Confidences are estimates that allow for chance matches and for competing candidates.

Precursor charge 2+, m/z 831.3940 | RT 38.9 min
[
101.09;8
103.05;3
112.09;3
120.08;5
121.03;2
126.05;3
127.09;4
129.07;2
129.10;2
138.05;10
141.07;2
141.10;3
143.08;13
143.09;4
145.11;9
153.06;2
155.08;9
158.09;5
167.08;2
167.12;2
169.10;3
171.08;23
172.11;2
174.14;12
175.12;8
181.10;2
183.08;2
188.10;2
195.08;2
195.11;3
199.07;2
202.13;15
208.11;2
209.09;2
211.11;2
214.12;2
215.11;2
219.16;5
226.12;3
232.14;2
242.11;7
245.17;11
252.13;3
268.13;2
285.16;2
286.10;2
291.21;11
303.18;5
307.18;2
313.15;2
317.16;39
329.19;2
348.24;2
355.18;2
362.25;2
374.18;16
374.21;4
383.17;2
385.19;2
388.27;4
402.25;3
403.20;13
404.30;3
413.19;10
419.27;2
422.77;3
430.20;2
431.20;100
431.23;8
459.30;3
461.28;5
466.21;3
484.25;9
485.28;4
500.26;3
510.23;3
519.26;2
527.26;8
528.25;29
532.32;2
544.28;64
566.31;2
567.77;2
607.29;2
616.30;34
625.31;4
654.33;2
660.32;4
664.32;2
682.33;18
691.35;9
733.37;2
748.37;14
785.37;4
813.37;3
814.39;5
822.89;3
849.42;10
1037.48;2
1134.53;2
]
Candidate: [+144.1021]-GDGGPPGMTGFP[+15.9949]GAAGR
Confidence: almost certain, 99%
PTMs: an iTRAQ 4-plex tag on the N-terminus and oxidation on P12 | Precursor mass error: -0.9 ppm | Explained intensity: 75% | Bond coverage: 16 of 16 | Neutral mass: 1660.773 Da | Stretches of unproven order: none
Peak labels:
imm R-NH3: 112.09
imm F: 120.08
internal-GP-CO: 127.09
internal-GA: 129.07
internal-AA: 143.08
intact tag: 145.11
internal-GP: 155.08
y1-NH3: 158.09
internal-PP-CO: 167.12
internal-P[+15.9949]G: 171.08
a1: 174.14
y1: 175.12
internal-PP: 195.11
b1: 202.13
y2-NH3: 215.11
y2: 232.14
internal-P[+15.9949]GA: 242.11
internal-GPP: 252.13
y3: 303.18
internal-P[+15.9949]GAA: 313.15
b2: 317.16
b3: 374.18
y4: 374.21
internal-PPGM: 383.17
a4: 403.20
b4-H2O: 413.19
b4: 431.20
y5: 431.23
a5: 500.26
y6-NH3: 527.26
b5: 528.25
y6: 544.28
y12(2+): 567.77
b6-H2O: 607.29
y13(2+): 616.30
b6: 625.31
a7: 654.33
b7-H2O: 664.32
b7: 682.33
y7: 691.35
y8: 748.37
a8: 785.37
b8: 813.37
y9: 849.42
y11: 1037.48
y12: 1134.53

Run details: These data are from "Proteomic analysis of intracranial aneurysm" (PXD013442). In terms of species, the sample is from Homo sapiens. Experimental condition: material: brain vessel tissue; groups in itraq mix: control and three intracranial aneurysm subgroups (pooled). Protein digestion was performed with trypsin. The mass spectrometer used was LTQ Orbitrap, with HCD as the fragmentation method.